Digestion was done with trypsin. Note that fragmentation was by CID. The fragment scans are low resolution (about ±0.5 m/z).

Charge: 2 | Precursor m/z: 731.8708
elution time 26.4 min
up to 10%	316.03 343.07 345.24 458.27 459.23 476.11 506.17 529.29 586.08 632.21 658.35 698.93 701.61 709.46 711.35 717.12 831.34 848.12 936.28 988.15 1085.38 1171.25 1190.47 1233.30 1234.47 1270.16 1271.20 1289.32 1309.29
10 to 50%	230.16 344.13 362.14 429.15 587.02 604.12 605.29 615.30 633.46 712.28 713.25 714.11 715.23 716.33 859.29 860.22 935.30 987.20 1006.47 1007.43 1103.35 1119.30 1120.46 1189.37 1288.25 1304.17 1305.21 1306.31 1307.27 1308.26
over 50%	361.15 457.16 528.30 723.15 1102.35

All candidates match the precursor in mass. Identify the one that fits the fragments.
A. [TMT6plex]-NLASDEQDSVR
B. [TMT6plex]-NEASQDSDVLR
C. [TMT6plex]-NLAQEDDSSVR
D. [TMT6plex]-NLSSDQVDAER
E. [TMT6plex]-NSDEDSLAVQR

Final answer: A, [TMT6plex]-NLASDEQDSVR.

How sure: confident
Explained peaks: b8 1102.35, y3 361.15, precursor-H2O++ 723.15, b2 457.16, b3 528.30, b1 344.13, y9 1006.47, y5 604.12, b8 isotope 1103.35, y8 935.30, b4 615.30, b6 859.29, a2 429.15, b5-H2O 712.28, y10 1119.30, y10 isotope 1120.46, y9 isotope 1007.43, b6 isotope 860.22, y3 isotope 362.14, b9 1189.37, y5 isotope 605.29, b3 isotope 529.29, y8 isotope 936.28, b2 isotope 458.27, b8-NH3 1085.38, a1 316.03, b9 isotope 1190.47, y5-H2O 586.08, y4 476.11, y3-H2O 343.07